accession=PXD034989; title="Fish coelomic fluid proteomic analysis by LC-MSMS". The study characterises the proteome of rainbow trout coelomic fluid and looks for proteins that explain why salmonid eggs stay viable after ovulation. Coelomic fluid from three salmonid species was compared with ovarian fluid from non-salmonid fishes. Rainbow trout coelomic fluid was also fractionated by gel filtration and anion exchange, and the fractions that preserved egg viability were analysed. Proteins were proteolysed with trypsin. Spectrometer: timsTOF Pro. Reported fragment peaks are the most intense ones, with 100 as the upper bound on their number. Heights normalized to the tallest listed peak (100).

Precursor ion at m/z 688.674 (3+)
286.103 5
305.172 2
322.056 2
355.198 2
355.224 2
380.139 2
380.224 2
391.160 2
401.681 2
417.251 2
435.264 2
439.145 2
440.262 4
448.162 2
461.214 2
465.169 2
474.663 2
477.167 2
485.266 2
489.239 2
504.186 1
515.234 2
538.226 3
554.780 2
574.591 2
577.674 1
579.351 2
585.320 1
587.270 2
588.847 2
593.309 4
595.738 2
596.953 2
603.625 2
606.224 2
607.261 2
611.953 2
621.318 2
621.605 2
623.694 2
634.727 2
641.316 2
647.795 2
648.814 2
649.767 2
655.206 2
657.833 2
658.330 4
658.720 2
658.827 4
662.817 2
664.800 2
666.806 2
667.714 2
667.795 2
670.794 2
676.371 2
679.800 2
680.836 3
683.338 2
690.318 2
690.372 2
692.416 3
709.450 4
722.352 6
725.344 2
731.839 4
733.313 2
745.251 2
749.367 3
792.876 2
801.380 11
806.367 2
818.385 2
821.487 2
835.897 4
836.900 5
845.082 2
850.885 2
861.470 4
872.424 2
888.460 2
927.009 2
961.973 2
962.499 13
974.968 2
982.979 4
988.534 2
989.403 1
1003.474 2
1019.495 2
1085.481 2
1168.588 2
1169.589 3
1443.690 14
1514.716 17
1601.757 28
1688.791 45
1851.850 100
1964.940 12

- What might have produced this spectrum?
  VLYSSAEESEMELRPAPR
Est. probability: 99%

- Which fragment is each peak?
  355.224  y6++
440.262  y4
477.167  internal-ESEM
485.266  y8++
593.309  y10++
621.318  b6
648.814  y11-H2O++
657.833  y11++
658.330  y11++ isotope
658.827  y11++ 2nd isotope
692.416  y6-NH3
709.450  y6
722.352  y12++
749.367  y13-NH3++
792.876  y14-NH3++
801.380  y14++
835.897  y15-H2O++
982.979  y17++
1168.588  y10-NH3
1169.589  y10-NH3 isotope
1443.690  y12
1514.716  y13
1601.757  y14
1688.791  y15
1851.850  y16
1964.940  y17

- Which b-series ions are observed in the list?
  b6.

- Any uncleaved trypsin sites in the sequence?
  No.